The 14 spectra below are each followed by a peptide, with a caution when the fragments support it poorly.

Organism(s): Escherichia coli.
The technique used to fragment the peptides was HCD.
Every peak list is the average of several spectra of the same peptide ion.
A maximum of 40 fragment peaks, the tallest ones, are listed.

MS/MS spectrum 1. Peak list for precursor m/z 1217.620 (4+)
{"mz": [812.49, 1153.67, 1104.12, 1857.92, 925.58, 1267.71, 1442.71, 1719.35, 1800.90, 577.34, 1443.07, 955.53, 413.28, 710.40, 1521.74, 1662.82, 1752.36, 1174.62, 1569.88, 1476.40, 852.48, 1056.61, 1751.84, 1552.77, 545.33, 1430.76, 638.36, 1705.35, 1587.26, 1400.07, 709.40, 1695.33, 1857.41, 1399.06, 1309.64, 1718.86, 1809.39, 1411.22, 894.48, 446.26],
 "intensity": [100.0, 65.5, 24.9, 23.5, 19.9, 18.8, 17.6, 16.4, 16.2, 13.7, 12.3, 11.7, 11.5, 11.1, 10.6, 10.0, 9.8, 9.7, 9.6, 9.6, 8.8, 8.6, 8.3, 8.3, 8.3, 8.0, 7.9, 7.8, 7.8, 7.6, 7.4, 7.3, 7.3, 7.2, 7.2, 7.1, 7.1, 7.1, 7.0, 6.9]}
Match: LVDITMTQN(deam)QITYDRLNVTLTRDDVMGESLYNPMLPGIVADLK
Match confidence: 45%
Competing matches: LVDITMTQNQITYDRLN(deam)VTLTRDDVMGESLYNPMLPGIVADLK, probability 45%
Positional isomers that this scan does not fully resolve.
From protein: Arginine--tRNA ligase (argS, P11875); Taxon: Escherichia coli
Peak identities for the first candidate: 446.26: y4 | 545.33: y5 +V | 812.49: y8 +PGI | 925.58: y9 +L | 1056.61: y10 +M | 1153.67: y11 +P | 577.34: y11^2+ | 1267.71: y12 +N | 1430.76: y13 +Y | 1399.06: y37^3+ | 1442.71: y38^3+ +M | 1476.40: y39^3+ +T | 1411.22: b24^2+ | 1662.82: b29^2+ | 1719.35: b30^2+ +L | 1800.90: b31^2+ +Y | 1857.92: b32^2+ +N

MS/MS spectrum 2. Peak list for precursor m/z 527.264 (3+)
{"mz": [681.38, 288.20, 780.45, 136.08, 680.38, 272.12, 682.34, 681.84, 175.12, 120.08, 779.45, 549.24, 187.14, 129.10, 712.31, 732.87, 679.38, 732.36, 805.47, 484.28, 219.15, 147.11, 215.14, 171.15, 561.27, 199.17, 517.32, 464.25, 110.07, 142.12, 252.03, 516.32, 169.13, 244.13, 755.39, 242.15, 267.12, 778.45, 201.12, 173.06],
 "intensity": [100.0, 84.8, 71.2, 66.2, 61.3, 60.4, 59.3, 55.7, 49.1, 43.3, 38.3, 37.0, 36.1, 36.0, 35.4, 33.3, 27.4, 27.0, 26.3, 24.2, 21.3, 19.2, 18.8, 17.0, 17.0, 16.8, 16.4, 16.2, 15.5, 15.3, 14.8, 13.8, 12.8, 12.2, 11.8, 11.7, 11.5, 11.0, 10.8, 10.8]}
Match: LQTDPTVIYGMGER
Match confidence: 90%
Bonds covered: 5 of 13; From protein: Endolytic murein transglycosylase (mltG, P28306); Taxon: Escherichia coli
Peak identities: 175.12: y1 +R | 549.24: y5 | 712.31: y6 +Y | 242.15: b2 +LQ | 755.39: b7 | 136.08: Y immonium

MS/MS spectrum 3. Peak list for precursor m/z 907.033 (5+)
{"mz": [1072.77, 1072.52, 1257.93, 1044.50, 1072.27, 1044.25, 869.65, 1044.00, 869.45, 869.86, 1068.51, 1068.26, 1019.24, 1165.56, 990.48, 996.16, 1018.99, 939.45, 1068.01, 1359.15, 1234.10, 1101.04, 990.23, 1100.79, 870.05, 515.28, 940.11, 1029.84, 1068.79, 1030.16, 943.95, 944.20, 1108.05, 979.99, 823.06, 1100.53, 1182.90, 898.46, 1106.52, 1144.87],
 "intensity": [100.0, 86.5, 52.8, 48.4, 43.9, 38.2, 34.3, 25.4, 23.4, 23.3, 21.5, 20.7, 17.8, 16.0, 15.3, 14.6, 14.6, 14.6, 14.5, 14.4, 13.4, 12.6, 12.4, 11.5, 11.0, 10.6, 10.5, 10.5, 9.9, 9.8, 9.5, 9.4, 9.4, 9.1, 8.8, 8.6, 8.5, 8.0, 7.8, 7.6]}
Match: MILTDGKPEIDDDTGLVSYHDQQGNAMQIN(deam)RDDVSQIIER
Match confidence: 35%
Competing matches: MILTDGKPEIDDDTGLVSYHDQQGN(deam)AMQINRDDVSQIIER, probability 25%
Positional isomers that this scan does not fully resolve.
Peak identities for the first candidate: 1044.50: y18^2+ | 1030.16: y27^3+ | 1068.51: y28^3+ +D | 1182.90: y31^3+ +IDD | 1101.04: b20^2+ | 898.46: b17-18^2+

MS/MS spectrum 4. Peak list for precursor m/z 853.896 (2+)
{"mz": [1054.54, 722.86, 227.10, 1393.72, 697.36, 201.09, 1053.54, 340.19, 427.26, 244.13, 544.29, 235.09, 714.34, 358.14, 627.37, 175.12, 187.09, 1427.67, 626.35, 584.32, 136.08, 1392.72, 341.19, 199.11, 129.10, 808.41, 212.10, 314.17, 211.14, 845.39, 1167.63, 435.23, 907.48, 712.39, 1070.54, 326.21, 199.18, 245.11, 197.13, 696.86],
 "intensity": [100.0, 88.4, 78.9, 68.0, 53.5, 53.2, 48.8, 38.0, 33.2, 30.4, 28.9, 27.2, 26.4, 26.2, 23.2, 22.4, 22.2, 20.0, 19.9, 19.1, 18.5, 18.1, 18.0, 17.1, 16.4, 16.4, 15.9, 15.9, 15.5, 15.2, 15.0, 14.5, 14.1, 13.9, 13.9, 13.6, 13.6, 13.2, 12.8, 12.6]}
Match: MMPMEYVFSRYPR
Match confidence: 90%
Bonds covered: 4 of 12; From protein: Chemotaxis protein CheA (cheA, P07363); Taxon: Escherichia coli
Peak identities: 175.12: y1 +R | 435.23: y3 +YP | 544.29: y8^2+ | 722.86: y11^2+ +PME | 808.41: y6-17 | 907.48: y7-17 | 1070.54: y8-17 | 1427.67: y11-17 | 714.34: y11-17^2+ | 235.09: a2 | 845.39: precursor-17^2+ | 358.14: PME internal | 136.08: Y immonium

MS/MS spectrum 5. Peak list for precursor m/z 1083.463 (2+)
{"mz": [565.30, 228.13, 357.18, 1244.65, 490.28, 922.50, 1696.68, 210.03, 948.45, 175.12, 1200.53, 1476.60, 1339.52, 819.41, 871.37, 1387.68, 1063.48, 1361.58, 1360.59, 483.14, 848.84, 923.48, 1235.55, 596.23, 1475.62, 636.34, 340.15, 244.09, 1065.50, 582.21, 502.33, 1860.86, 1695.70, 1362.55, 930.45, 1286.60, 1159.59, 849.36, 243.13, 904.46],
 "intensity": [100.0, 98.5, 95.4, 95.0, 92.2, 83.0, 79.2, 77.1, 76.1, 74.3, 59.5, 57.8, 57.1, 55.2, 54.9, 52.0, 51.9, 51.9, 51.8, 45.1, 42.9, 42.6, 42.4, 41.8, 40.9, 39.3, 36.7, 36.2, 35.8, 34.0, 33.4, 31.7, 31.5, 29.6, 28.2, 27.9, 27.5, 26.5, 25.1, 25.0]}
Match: LN(deam)ELGYDC(cam)HDETNNPAFR
Match confidence: 99%
Bonds covered: 9 of 17; From protein: L-threonine dehydratase biosynthetic IlvA (ilvA, P04968); Taxon: Escherichia coli
Peak identities: 175.12: y1 +R | 490.28: y4 +PAF | 819.41: y7 +TNN | 948.45: y8 +E | 1063.48: y9 +D | 1200.53: y10 +H | 1360.59: y11 +C(cam) | 1475.62: y12 +D | 1695.70: y14 +GY | 930.45: y8-18 | 340.15: b3-18 | 1361.58: y11 iso1 | 1476.60: y12 iso1

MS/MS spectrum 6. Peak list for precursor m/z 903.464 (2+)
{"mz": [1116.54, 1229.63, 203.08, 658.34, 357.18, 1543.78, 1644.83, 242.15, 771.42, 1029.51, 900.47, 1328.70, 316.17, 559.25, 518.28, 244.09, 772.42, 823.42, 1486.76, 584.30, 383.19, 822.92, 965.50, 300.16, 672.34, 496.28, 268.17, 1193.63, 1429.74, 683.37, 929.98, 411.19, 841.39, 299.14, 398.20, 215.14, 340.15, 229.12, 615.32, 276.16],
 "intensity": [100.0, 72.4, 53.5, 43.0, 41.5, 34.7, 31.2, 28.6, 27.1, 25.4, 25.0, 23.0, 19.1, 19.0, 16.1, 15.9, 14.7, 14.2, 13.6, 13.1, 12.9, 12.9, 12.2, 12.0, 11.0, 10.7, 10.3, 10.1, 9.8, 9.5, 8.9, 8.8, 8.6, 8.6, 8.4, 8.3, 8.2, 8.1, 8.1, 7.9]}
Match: LTGGTVISEEIGMELEK
Match confidence: 60%
Peak identities: 276.16: y2 +EK | 518.28: y4 +EL | 215.14: b2 +LT

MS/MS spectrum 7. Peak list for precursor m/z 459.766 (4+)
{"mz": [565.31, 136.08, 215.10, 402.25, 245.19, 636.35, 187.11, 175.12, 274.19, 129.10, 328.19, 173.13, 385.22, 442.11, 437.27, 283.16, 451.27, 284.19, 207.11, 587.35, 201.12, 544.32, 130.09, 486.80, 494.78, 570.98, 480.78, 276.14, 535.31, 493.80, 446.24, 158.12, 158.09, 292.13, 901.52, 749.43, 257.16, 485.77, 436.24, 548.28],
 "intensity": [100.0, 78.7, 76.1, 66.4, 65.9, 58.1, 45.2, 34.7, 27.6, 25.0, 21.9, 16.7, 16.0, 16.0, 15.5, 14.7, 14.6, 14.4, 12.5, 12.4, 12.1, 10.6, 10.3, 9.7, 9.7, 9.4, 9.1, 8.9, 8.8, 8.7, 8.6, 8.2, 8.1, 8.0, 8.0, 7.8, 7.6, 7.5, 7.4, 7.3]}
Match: M(ox)KVAKDLVVSLAYQVR
Match confidence: 99%
Bonds covered: 9 of 15; From protein: FKBP-type peptidyl-prolyl cis-trans isomerase SlyD (slyD, P0A9K9); Taxon: Escherichia coli
Peak identities: 175.12: y1 +R | 274.19: y2 +V | 402.25: y3 +Q | 565.31: y4 +Y | 283.16: y4^2+ | 636.35: y5 +A | 749.43: y6 +L | 276.14: b2 +M(ox)K | 446.24: b4 +VA | 901.52: b8 | 451.27: b8^2+ | 544.32: b10^2+ +VS | 158.09: y1-17 | 257.16: y2-17 | 385.22: y3-17 | 548.28: y4-17 | 535.31: b10-18^2+ | 173.13: SL-28 internal | 187.11: VS internal | 201.12: SL internal | 292.13: YQ internal | 328.19: DLV internal | 136.08: Y immonium

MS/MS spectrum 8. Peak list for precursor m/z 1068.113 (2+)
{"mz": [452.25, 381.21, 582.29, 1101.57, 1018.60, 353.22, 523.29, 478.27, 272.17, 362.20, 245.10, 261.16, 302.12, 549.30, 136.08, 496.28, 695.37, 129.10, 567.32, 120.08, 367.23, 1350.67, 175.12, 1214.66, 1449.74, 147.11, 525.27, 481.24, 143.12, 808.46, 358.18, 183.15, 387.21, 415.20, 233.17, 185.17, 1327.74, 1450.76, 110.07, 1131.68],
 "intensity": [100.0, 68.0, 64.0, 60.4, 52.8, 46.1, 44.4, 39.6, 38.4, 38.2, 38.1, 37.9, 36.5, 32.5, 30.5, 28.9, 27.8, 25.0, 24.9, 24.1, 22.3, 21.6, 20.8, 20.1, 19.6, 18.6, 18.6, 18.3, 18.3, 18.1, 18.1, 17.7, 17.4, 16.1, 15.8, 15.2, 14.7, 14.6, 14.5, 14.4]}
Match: LVGPM(ox)ITYLLPLLIGYTGGK
Match confidence: 99%
Bonds covered: 10 of 19; From protein: PTS system mannitol-specific EIICBA component (mtlA, P00550); Taxon: Escherichia coli
Peak identities: 147.11: y1 +K | 261.16: y3 +GG | 362.20: y4 +T | 525.27: y5 +Y | 582.29: y6 +G | 695.37: y7 +I | 808.46: y8 +L | 1018.60: y10 +PL | 1131.68: y11 +L | 367.23: b4 | 129.10: y1-18 | 185.17: a2 | 302.12: GPM(ox) internal | 358.18: PM(ox)I internal | 415.20: GPM(ox)I internal | 136.08: Y immonium

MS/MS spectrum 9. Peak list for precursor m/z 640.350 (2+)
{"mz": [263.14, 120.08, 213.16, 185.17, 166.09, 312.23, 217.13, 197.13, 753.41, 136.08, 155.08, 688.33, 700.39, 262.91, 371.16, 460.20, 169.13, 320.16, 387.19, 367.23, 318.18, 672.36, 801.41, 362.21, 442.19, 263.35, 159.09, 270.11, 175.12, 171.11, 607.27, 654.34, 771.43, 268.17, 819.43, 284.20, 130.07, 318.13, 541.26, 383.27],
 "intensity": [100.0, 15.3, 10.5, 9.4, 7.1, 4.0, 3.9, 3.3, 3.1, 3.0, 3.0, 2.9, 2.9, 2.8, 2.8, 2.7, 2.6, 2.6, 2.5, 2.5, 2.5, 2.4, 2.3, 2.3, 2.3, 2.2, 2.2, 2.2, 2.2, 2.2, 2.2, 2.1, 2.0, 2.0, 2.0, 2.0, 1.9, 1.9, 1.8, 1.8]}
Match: LVVATDTAFVPF
Match confidence: 99%
Bonds covered: 8 of 11; From protein: Glutamine-binding periplasmic protein (glnH, P0AEQ3); Taxon: Escherichia coli
Peak identities: 166.09: y1 +F | 263.14: y2 +P | 362.21: y3 +V | 213.16: b2 +LV | 312.23: b3 +V | 383.27: b4 +A | 700.39: b7 +TDT | 771.43: b8 +A | 753.41: b8-18 | 185.17: a2 | 169.13: VP-28 internal | 171.11: VA internal | 197.13: VP internal | 318.13: TDT internal | 318.18: AFV internal | 320.16: TAF internal | 387.19: VATD internal | 120.08: F immonium

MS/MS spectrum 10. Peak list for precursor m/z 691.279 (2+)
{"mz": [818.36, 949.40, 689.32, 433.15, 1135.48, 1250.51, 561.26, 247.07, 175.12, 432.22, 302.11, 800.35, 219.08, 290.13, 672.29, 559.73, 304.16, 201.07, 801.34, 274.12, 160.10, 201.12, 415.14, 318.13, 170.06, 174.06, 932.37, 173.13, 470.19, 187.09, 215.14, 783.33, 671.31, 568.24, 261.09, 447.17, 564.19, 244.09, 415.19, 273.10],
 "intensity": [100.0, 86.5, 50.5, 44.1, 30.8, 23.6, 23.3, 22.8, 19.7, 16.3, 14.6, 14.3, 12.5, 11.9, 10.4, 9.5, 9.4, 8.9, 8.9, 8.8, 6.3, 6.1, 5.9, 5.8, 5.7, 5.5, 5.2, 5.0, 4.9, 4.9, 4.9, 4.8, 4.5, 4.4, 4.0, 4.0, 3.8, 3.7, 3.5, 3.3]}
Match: MDWMEQEQER
Match confidence: 99%
Bonds covered: 9 of 9; From protein: Elongation factor G (fusA, P0A6M8); Taxon: Escherichia coli
Peak identities: 175.12: y1 +R | 304.16: y2 +E | 432.22: y3 +Q | 561.26: y4 +E | 689.32: y5 +Q | 818.36: y6 +E | 949.40: y7 +M | 1135.48: y8 +W | 568.24: y8^2+ | 1250.51: y9 +D | 247.07: b2 +MD | 433.15: b3 +W | 564.19: b4 +M | 415.19: y3-17 | 671.31: y5-18 | 672.29: y5-17 | 800.35: y6-18 | 801.34: y6-17 | 932.37: y7-17 | 559.73: y8-17^2+ | 415.14: b3-18 | 219.08: a2 | 261.09: ME internal | 274.12: DW-28 internal | 290.13: WM-28 internal | 302.11: DW internal | 318.13: WM internal | 447.17: WME internal

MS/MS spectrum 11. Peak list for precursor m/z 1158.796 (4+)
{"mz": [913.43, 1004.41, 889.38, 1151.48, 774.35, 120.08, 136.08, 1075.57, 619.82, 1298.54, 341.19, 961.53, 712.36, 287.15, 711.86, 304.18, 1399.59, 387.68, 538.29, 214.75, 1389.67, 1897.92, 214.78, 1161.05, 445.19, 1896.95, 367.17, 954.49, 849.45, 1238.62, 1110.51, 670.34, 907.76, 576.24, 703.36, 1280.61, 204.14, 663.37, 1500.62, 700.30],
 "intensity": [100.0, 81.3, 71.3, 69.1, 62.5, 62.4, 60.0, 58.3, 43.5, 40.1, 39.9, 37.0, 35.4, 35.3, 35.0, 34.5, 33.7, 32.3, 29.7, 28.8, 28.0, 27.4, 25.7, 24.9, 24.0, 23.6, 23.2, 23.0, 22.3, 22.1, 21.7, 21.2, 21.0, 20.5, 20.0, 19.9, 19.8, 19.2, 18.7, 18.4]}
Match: LPPTLMAQWYFGDASSKFRPYVGAGIN(deam)YTTFFDN(deam)GFNDHGK
Match confidence: 60%
Peak identities: 204.14: y2 +GK | 341.19: y3 +H | 774.35: y7 | 387.68: y7^2+ | 889.38: y8 +N(deam) | 445.19: y8^2+ | 1004.41: y9 +D | 1151.48: y10 +F | 576.24: y10^2+ | 1298.54: y11 +F | 1399.59: y12 +T | 700.30: y12^2+ | 304.18: FR internal | 120.08: F immonium | 136.08: Y immonium

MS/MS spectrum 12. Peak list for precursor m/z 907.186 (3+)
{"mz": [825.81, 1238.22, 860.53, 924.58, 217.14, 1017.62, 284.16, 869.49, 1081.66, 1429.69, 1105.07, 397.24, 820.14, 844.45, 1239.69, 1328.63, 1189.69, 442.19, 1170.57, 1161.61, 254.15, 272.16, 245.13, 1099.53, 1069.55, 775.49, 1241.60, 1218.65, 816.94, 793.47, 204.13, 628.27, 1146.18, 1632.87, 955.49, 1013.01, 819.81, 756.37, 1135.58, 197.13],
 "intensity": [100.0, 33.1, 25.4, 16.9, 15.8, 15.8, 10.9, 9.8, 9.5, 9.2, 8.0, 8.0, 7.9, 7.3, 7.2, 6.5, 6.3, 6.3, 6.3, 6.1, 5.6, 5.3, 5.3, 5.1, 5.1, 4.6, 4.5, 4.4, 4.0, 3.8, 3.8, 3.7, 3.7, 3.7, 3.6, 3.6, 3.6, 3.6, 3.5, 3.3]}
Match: LMPSEQWKGIIAVSRGGLVPGALLAR
Match confidence: 90%
Bonds covered: 9 of 25; From protein: Xanthine-guanine phosphoribosyltransferase (gpt, P0A9M5); Taxon: Escherichia coli
Peak identities: 775.49: y16^2+ | 860.53: y18^2+ +GI | 924.58: y19^2+ +K | 1017.62: y20^2+ +W | 1081.66: y21^2+ +Q | 1146.18: y22^2+ +E | 1189.69: y23^2+ +S | 793.47: y23^3+ | 1238.22: y24^2+ +P | 825.81: y24^3+ | 869.49: y25^3+ +M | 245.13: b2 +LM | 217.14: a2 | 254.15: VPG internal | 442.19: PSEQ internal | 628.27: PSEQW internal | 756.37: PSEQWK internal

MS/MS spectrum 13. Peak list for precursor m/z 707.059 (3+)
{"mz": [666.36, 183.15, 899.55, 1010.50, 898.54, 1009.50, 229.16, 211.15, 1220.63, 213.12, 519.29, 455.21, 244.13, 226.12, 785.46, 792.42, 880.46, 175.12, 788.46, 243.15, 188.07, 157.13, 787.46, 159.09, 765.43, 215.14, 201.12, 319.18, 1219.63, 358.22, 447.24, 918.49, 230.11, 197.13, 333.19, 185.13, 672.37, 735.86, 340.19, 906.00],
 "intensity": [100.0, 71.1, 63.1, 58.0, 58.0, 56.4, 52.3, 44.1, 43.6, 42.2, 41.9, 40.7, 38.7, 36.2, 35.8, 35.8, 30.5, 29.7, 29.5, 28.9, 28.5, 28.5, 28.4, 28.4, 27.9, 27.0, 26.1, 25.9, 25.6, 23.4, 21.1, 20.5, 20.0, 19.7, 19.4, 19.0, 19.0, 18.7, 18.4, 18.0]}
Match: LTEGASILGLFVMGALVNKW
Match confidence: 90%
Bonds covered: 7 of 19; From protein: PTS system mannose-specific EIID component (manZ, P69805); Taxon: Escherichia coli
Peak identities: 333.19: y2 +KW | 447.24: y3 +N | 787.46: y7 | 918.49: y8 +M | 215.14: b2 +LT | 672.37: b7 | 785.46: b8 +L | 197.13: b2-18 | 159.09: W immonium

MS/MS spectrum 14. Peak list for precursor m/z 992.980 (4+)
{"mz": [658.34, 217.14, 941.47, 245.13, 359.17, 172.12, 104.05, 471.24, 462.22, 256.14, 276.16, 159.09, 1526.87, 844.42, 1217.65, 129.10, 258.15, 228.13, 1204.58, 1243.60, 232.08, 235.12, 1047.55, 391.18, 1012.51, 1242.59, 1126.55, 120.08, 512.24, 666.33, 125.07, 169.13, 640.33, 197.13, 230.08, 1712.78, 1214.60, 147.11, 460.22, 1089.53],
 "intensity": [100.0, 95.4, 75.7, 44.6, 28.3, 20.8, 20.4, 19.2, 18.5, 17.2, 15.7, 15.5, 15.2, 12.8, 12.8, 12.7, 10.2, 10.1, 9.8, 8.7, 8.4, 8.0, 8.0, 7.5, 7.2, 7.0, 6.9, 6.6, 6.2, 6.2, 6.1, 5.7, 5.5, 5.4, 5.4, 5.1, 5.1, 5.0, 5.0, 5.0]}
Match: MLNPFTPHIC(cam)FTLWQELKGEGDIDNAPWPVADEK
Match confidence: 90%
Bonds covered: 12 of 33; From protein: Leucine--tRNA ligase (leuS, P07813); Taxon: Escherichia coli
Peak identities: 147.11: y1 +K | 276.16: y2 +E | 391.18: y3 +D | 462.22: y4 +A | 658.34: y6 +PV | 844.42: y7 +W | 941.47: y8 +P | 471.24: y8^2+ | 1012.51: y9 +A | 1126.55: y10 +N | 1712.78: y16 | 245.13: b2 +ML | 359.17: b3 +N | 129.10: y1-18 | 258.15: y2-18 | 640.33: y6-18 | 217.14: a2 | 169.13: PV-28 internal | 197.13: PV internal | 228.13: LN internal | 230.08: DN internal | 235.12: PH internal | 460.22: NPFT internal | 512.24: PVADE internal | 666.33: PWPVAD internal | 104.05: M immonium | 120.08: F immonium | 159.09: W immonium